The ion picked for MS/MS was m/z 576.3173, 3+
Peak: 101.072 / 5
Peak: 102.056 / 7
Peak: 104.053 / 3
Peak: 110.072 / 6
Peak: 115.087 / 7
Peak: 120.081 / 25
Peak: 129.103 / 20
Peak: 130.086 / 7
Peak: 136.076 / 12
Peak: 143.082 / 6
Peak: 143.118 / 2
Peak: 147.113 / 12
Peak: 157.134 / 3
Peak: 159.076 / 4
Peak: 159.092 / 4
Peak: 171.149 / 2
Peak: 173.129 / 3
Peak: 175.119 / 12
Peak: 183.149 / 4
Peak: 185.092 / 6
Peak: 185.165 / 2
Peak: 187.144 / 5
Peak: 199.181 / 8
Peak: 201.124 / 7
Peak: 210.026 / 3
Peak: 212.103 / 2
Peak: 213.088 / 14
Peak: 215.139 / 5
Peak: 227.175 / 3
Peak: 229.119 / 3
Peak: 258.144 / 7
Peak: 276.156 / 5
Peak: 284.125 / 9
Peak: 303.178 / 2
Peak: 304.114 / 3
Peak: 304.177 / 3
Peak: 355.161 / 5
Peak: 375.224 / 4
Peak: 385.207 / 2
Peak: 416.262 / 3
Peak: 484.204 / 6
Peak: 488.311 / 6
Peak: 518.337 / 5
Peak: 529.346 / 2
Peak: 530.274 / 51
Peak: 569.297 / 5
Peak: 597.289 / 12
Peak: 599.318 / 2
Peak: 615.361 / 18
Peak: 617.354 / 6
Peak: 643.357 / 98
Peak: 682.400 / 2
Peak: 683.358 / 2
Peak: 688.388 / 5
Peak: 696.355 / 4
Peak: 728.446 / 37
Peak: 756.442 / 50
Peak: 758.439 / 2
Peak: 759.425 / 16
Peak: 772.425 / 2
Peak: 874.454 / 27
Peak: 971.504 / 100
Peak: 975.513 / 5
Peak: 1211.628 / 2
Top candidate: RFPELLPDAAELVEK
Probability: 99%
Other possibilities: none close
Mass error: -0.0 ppm | Cleavages seen: 12 of 14 | Protein match: Coatomer subunit beta (Q9NFU6) | Position in protein: 164-178 | Neutral mass: 1725.930 Da | Residues the ladder does not order: R1-F2, P3-E4
Explained peaks: 102.056 imm E, 115.087 internal AA-CO, 120.081 imm F, 129.103 y1-H2O, 130.086 y1-NH3, 143.082 internal AA, 147.113 y1, 185.092 internal PD-CO, 199.181 internal LL-CO, 201.124 internal VE-CO, 213.088 internal PD, 227.175 internal LL, 229.119 internal VE, 258.144 y2-H2O, 276.156 y2, 284.125 internal PDA, 304.177 b2, 355.161 internal PDAA, 375.224 y3, 385.207 internal AAEL, 484.204 internal PDAAE, 488.311 y4, 530.274 b4, 597.289 internal PDAAEL, 615.361 a5, 617.354 y5, 643.357 b5, 688.388 y6, 728.446 a6, 756.442 b6, 759.425 y7, 874.454 y8, 971.504 y9

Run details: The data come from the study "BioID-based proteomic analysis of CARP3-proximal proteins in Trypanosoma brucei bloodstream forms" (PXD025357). Sample: Trypanosoma brucei. Experimental condition: material: cells; time: bloodstream form. The sample was digested using trypsin. What were the spectra measured on? Q Exactive. Multiply charged fragments may be listed at their singly charged m/z, since the data were charge-deconvoluted.